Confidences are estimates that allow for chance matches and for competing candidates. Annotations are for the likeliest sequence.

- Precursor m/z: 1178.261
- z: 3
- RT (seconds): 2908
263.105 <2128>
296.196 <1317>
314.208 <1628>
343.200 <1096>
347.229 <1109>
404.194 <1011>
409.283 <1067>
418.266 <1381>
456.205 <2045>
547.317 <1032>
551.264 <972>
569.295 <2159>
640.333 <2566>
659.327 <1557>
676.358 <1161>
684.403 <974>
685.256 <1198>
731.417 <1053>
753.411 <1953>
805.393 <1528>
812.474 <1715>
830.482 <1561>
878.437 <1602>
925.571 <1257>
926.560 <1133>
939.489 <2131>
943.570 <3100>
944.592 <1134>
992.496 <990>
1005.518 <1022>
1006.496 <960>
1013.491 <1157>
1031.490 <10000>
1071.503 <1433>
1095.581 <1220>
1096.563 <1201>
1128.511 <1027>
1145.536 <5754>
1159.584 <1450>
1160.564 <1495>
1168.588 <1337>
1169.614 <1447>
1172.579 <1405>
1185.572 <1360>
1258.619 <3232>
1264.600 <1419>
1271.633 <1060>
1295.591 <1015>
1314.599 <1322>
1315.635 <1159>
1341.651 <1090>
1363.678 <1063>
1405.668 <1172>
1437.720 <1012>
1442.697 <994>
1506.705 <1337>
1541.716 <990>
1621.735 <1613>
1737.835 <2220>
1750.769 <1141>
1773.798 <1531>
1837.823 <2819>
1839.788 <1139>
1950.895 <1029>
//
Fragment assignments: 296.196: b(3)-H2O+, 314.208: b(3)+, 343.200: internal TIQ, 347.229: y(3)+, 404.194: internal QFQ, 409.283: b(4)-H2O+, 418.266: y(4)+, 547.317: y(5)+, 569.295: internal PTEQL, 640.333: internal PTEQLA, 659.327: y(6)-NH3+, 676.358: y(6)+, 684.403: b(6)-H2O+, 805.393: y(7)+, 812.474: b(7)-H2O+, 830.482: b(7)+, 943.570: b(8)+, 1013.491: y(9)-H2O+, 1031.490: y(9)+, 1128.511: y(10)-NH3+, 1145.536: y(10)+, 1172.579: parent-NH3+++, 1258.619: y(11)+, 1295.591: y(23)++, 1341.651: y(12)-CH4SO+, 1405.668: y(12)+, 1506.705: y(13)+, 1621.735: y(14)+, 1750.769: y(15)+, 1773.798: y(16)-CH4SO+, 1837.823: y(16)+, 1950.895: y(17)+
Potential peptides:
  VITIQFQLPTEQLAISEDTM[+15.9949]LNPEEEEALSK 0.99
Modifications: oxidation on M20 | Molecular formula: C154H250N36O56S | Explained intensity: 59% | Observed mass: 3531.761 Da | Residues whose order the peaks leave open: V1-T3, I4-Q7, P9-A14, P23-E24, L29-K31

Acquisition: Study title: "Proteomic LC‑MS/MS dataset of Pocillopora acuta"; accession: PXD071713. The sample under study is from Pocillopora acuta. The proteins underwent trypsin digestion. Note that the data were acquired on Q Exactive HF with HCD fragmentation.